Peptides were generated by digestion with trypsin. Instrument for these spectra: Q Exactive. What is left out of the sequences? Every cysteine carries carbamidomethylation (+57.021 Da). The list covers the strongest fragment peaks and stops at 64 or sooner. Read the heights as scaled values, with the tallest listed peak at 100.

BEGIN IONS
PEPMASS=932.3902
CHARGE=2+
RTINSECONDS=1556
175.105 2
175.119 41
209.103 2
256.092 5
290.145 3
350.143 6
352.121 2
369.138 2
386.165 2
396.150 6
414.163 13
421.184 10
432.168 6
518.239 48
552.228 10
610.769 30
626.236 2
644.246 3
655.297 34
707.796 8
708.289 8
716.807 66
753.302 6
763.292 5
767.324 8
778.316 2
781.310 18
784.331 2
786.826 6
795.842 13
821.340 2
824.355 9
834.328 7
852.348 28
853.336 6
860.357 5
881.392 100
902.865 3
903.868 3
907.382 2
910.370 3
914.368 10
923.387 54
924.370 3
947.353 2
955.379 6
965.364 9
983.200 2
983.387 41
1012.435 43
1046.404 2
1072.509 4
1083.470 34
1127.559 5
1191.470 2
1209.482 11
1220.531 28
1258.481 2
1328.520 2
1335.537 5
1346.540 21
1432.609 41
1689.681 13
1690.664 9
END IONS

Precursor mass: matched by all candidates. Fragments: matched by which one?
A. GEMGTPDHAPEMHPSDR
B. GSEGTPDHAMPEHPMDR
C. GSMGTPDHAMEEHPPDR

Option: B; peptide: GSEGTPDHAMPEHPMDR. b and y ions that find a matching peak: 4 for A, 24 for B and 5 for C.

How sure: almost certain
Peaks accounted for: 175.12: y1, 290.15: y2, 421.18: y3, 518.24: y4, 655.30: y5, 784.33: y6, 881.39: y7, 1012.44: y8, 1083.47: y9, 1220.53: y10, 610.77: y10 2+, 1432.61: y12, 716.81: y12 2+, 767.32: y13 2+, 795.84: y14 2+, 860.36: y15 2+, 903.87: y16 2+, 432.17: b5, 644.25: b7, 781.31: b8, 852.35: b9, 983.39: b10, 1209.48: b12, 1346.54: b13, 707.80: y12-H2O 2+, 708.29: y12-NH3 2+, 256.09: b3-H2O, 414.16: b5-H2O, 626.24: b7-H2O, 763.29: b8-H2O, 834.33: b9-H2O, 1191.47: b12-H2O, 1328.52: b13-H2O, 824.36: a9, 923.39: precursor-H2O 2+, 209.10: int HA, 350.14: int PDH